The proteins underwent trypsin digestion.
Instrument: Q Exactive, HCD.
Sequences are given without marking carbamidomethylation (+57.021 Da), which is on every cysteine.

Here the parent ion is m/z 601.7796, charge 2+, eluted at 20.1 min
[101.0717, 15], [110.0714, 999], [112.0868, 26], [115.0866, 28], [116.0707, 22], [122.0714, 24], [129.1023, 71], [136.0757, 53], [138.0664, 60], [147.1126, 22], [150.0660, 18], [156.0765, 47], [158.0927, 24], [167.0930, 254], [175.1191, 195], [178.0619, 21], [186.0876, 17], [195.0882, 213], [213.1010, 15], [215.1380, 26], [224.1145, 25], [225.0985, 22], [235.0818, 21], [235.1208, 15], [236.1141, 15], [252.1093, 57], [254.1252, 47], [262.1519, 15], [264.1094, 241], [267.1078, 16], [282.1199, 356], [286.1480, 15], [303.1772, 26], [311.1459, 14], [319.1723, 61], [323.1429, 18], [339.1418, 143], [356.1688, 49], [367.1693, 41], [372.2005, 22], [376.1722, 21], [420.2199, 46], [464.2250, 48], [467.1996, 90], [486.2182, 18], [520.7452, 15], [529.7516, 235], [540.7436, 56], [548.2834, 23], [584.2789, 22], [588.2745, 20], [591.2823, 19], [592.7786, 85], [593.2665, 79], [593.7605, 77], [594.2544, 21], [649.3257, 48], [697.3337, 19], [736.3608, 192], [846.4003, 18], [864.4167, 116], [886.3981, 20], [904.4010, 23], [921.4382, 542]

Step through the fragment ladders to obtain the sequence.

The precursor is at m/z 601.7796, its charge is 2+, and its neutral mass is 1201.545 Da.

y series, read from the C-terminus, starting from water plus a proton (19.018):
y1 175.1191: +156.1013 = R
y2 262.1519: +87.0328 = S
y3 319.1723: +57.0204 = G
y4 420.2199: +101.0476 = T
y5 548.2834: +128.0635 = Q
y6 649.3257: +101.0423 = T
y7 736.3608: +87.0351 = S
y8 864.4167: +128.0559 = Q
y9 921.4382: +57.0215 = G
Delta mass, final y ion to intact peptide (MH+): 281.11 = an unresolved gap

b ions, from the N-terminus, starting at a proton (1.007):
b? 282.1199: +281.1126 = an unresolved gap
b? 339.1418: +57.0219 = G
b? 467.1996: +128.0578 = Q

Reading, N- to C-terminus: [281.1126 Da]GQSTQTGSR (unresolved stretches are given as masses).

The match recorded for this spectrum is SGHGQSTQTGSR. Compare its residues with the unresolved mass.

SGH accounts for the 281.1126 gap (calc. 281.112).
The whole peptide comes to 1201.544 Da, against 1201.545 measured.

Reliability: very strong
Identified fragments: 101.0717 [immonium Q]; 110.0714 [immonium H]; 112.0868 [immonium R-NH3]; 158.0927 [y1-NH3]; 167.0930 [int. GH-CO]; 175.1191 [y1]; 186.0876 [int. GQ]; 195.0882 [int. GH]; 252.1093 [int. GHG]; 254.1252 [a3]; 262.1519 [y2]; 264.1094 [b3-H2O]; 282.1199 [b3]; 311.1459 [a4]; 319.1723 [y3]; 339.1418 [b4]; 420.2199 [y4]; 467.1996 [b5]; 520.7452 [y10-H2O(2+)]; 529.7516 [y10(2+)]; 548.2834 [y5]; 592.7786 [prec-H2O(2+)]; 593.2665 [prec-NH3(2+)]; 649.3257 [y6]; 736.3608 [y7]; 846.4003 [y8-H2O]; 864.4167 [y8]; 921.4382 [y9]